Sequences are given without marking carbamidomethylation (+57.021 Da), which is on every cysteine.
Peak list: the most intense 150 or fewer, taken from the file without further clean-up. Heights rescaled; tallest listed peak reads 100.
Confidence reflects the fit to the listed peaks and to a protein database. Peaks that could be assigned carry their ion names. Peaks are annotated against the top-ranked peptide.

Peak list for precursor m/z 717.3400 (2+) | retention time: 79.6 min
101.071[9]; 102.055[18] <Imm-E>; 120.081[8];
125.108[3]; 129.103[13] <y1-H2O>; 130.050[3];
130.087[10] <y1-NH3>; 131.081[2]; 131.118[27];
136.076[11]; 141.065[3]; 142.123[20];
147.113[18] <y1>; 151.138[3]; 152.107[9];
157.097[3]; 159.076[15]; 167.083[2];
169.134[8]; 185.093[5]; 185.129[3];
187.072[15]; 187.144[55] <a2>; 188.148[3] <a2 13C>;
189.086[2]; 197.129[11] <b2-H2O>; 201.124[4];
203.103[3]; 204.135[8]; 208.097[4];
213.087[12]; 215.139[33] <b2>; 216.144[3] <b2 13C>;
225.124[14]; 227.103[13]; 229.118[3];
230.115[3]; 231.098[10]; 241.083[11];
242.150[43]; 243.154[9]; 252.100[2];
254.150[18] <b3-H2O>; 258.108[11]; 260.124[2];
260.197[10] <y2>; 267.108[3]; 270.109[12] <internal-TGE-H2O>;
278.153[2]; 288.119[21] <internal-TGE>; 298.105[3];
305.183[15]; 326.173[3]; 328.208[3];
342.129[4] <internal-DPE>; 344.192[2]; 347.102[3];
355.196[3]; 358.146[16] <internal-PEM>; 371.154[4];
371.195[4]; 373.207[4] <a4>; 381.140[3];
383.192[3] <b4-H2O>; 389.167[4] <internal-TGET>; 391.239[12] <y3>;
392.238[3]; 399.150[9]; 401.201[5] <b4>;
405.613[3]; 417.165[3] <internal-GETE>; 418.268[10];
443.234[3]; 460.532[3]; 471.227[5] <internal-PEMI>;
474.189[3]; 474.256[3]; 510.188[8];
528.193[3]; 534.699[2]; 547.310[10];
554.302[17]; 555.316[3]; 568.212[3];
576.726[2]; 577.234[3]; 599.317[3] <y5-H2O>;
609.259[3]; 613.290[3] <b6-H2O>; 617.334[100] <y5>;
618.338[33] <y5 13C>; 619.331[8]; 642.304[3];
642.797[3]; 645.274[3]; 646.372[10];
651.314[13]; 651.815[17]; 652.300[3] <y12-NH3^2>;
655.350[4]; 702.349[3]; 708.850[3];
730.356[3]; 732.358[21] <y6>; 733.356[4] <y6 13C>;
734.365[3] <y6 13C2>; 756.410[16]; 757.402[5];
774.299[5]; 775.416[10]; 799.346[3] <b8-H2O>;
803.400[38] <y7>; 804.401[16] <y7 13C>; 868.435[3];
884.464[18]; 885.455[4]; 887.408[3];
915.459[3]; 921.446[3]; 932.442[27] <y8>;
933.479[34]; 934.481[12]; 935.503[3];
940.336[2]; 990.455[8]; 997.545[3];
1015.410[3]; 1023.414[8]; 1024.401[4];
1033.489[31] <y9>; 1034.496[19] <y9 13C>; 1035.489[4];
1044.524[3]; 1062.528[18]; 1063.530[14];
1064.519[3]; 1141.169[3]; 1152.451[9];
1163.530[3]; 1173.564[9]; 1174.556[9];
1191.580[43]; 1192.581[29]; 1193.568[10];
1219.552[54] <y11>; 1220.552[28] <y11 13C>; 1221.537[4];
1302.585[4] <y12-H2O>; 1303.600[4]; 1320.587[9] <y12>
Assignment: LTGETEADPEMIK, 0.90
Molecular formula: C60H100N14O24S
Explained intensity: 45%
Cleavages seen: 10 of 12
Protein: Putative lipid scramblase CLPTM1 (CLPTM1, O96005)
Residues: 212-224
Species: Homo sapiens
Measured neutral mass: 1432.665 Da

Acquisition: The sample was obtained from Homo sapiens. Experimental condition: material: cultured cells; method: SILAC triplex (light, medium, heavy), Q Exactive HCD DDA; mixed cell types: embryonic stem cells, embryonic stem cell-derived MSC, bone marrow-derived MSC; extract: cytosolic protein fraction; fraction: 1. The fragments were produced by HCD.